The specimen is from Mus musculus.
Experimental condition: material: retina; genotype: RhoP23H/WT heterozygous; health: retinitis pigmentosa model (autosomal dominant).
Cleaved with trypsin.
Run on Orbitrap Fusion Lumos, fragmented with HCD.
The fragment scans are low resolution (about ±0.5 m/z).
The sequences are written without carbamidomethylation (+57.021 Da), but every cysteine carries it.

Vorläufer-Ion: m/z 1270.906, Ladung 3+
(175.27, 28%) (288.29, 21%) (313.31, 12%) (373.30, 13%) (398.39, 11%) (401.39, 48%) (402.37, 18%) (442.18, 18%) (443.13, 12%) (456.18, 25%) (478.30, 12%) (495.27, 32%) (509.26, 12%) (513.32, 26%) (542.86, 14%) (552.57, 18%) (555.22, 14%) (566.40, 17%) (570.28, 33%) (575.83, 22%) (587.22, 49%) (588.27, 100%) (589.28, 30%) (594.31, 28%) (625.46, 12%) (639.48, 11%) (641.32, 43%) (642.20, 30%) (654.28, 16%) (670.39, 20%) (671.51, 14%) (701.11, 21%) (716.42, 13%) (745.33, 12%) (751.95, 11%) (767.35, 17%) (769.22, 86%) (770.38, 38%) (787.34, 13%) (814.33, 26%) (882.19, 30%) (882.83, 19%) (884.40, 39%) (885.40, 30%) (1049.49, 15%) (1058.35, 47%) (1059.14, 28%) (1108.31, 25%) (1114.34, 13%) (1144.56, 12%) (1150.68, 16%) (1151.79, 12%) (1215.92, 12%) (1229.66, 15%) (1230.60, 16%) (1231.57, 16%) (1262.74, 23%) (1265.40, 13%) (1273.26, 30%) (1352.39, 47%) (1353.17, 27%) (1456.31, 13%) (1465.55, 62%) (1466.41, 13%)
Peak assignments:
- y1 +R, 175.27
- y2 +L, 288.29
- y3 +L, 401.39
- y4 +W, 587.22
- y6 +SL, 787.34
- y7 +P, 884.40
- y10 +DTE, 1229.66
- y20^2, 1058.35
- y22^2 +GD, 1144.56
- y26^2, 1352.39
- y28^2 +PE, 1465.55
- b4, 456.18
- b5 +G, 513.32
- b6 +G, 570.28
- b7 +A, 641.32
- b8 +Q, 769.22
- b9 +I, 882.19
- b11 +PE, 1108.31
- b5-18, 495.27
- y3 M+1, 402.37
- b8 M+1, 770.38
Candidate sequences:
1. DPDQGGAQIPEPCGTGDPGSAEASGTQ(deam)DTEPSLWLLR (70%)